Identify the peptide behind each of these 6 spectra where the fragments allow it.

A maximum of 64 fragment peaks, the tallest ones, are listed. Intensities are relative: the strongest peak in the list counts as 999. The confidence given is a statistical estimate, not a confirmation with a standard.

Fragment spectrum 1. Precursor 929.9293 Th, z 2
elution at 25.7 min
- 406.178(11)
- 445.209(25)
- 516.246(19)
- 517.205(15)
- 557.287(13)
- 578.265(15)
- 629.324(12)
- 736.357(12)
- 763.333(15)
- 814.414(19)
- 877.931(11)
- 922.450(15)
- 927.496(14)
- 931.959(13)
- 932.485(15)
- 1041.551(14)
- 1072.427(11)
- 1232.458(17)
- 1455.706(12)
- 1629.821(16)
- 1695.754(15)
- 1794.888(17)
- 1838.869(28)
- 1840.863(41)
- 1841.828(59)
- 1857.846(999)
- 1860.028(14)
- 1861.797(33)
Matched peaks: 814.41 (y7), 927.50 (y8), 517.21 (b4)
Putative IDs:
* IC[+57.0215]DQWDNLGSLTH[+57.0215]SR (0.35)

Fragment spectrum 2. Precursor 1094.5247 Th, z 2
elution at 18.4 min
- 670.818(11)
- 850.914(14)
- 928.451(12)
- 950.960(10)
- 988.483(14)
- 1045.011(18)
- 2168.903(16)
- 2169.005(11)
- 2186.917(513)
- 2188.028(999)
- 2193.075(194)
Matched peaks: 928.45 (y9), 670.82 (y13(2+)), 950.96 (y19(2+)), 2188.03 (precursor)
Putative IDs:
* TWVTSSADPVSEH[+57.0215]GGSTSAVR (0.30)

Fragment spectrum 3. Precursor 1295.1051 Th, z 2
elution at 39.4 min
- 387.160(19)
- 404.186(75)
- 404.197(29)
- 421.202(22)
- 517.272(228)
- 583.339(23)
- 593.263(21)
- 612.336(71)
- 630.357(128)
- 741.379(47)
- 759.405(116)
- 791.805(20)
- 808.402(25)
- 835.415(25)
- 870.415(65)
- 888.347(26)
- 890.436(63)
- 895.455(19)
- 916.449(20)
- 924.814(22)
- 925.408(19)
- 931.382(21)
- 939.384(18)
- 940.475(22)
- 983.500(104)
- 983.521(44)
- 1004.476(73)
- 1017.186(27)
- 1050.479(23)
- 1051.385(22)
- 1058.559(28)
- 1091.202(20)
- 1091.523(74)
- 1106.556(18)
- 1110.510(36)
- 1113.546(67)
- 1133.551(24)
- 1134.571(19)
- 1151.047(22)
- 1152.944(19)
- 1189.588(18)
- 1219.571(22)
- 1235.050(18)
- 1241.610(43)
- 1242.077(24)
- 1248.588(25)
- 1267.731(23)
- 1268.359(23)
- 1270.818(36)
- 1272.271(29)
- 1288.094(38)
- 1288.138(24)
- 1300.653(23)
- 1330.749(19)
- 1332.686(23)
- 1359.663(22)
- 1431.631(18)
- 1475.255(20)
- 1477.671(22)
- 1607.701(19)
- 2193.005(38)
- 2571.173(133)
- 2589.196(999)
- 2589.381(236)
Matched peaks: 404.19 (y3), 517.27 (y4), 630.36 (y5), 759.41 (y6), 890.44 (y7), 1004.48 (y8), 1091.52 (y9), 1219.57 (y10), 1477.67 (y12), 1110.51 (y18(2+)), 612.34 (b5), 741.38 (b6), 870.42 (b7), 983.50 (b8), 1241.61 (b10), 387.16 (y3-NH3), 2589.20 (precursor)
Putative IDs:
* [+57.0215]-IAQLEEELEEEQSNMELLNDR (0.70)

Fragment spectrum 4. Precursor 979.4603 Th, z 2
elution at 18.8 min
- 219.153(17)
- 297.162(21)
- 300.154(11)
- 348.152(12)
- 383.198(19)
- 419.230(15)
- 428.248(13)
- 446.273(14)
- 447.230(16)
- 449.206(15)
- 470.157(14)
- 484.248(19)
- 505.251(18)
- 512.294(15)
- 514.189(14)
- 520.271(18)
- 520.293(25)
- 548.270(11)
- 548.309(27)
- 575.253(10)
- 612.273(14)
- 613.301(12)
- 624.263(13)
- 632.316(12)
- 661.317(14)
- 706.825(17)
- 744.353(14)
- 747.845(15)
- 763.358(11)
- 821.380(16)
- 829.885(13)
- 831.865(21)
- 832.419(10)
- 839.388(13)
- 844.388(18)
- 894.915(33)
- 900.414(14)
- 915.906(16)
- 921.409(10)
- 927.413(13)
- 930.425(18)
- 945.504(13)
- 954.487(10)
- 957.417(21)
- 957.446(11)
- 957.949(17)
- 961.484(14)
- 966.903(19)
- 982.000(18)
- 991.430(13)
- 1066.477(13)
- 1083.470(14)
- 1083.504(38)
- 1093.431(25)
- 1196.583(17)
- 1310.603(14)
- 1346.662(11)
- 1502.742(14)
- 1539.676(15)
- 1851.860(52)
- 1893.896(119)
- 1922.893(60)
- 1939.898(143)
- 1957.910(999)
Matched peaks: 548.31 (y4), 829.89 (y13(2+)), 300.15 (b3), 447.23 (b4), 548.27 (b5), 763.36 (b7), 1539.68 (b13), 747.85 (y12-NH3(2+)), 821.38 (y13-NH3(2+)), 921.41 (y15-NH3(2+)), 419.23 (a4), 1957.91 (precursor)
Putative IDs:
* VAEFTTNLM[+15.9949]EEEEK[+57.0215]SK (0.25)
* VAEFTTNLM[+15.9949]EEEE[+57.0215]KSK (0.10)

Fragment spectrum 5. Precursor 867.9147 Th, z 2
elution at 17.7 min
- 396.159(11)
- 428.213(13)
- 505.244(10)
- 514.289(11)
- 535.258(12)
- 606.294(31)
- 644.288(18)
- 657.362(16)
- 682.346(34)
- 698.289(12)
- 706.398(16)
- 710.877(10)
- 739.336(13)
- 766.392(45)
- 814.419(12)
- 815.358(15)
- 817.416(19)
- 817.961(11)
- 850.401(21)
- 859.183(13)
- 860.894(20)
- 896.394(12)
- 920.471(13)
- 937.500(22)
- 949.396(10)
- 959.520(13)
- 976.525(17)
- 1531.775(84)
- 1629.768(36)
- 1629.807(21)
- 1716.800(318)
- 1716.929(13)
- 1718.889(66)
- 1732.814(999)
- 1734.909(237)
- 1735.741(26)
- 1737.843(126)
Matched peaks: 535.26 (y4), 606.29 (y5), 976.53 (y8), 428.21 (b4), 644.29 (b6)
Putative IDs:
* QGLETDN[+0.9840]KELAC[+57.0215]EVK (0.75)
* QGLETDNKELAC[+57.0215]EVK selected as M+1 (0.10)

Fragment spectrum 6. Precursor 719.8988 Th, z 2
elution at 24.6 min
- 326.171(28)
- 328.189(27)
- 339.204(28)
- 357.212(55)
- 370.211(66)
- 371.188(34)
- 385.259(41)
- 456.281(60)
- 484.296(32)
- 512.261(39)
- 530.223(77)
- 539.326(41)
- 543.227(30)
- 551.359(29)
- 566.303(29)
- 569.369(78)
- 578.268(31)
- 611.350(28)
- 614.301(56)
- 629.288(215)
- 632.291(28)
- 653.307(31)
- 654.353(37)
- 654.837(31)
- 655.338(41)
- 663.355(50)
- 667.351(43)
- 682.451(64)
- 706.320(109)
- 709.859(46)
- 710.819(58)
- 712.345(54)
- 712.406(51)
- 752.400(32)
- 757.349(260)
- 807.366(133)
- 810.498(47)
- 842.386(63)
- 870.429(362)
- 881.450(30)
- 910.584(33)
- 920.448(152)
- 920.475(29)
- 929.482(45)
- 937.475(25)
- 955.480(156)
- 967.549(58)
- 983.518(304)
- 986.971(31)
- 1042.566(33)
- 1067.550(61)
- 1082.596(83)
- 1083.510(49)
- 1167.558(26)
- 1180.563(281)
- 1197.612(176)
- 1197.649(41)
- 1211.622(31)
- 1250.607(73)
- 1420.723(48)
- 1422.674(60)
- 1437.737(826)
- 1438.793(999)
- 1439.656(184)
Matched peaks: 530.22 (y4), 629.29 (y5), 757.35 (y6), 870.43 (y7), 983.52 (y8), 1082.60 (y9), 1197.61 (y10), 663.36 (y11(2+)), 357.21 (b3), 456.28 (b4), 569.37 (b5), 682.45 (b6), 810.50 (b7), 1180.56 (y10-NH3), 654.35 (y11-H2O(2+)), 654.84 (y11-NH3(2+)), 339.20 (b3-H2O), 551.36 (b5-H2O), 1438.79 (precursor), 328.19 (int(DVL)), 655.34 (y11-NH3(2+) isotope)
Putative IDs:
* LKDVLLQVED[-18.0106]ER (0.35)
* LKDVLLQVE[-18.0106]DER (0.25)
* LKDVLLQVEDE[-18.0106]R (0.25)

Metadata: Species: Mus musculus. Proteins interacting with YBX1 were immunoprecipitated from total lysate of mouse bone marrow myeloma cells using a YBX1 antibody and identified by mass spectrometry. Experimental condition: material: bone marrow myeloma cells; treatment: immunoprecipitation with anti-YBX1 antibody; extract: YBX1 immunoprecipitate, in-gel trypsin digest. The digestion used trypsin. Tandem mass spectra were obtained on Q Exactive HF by means of CID fragmentation.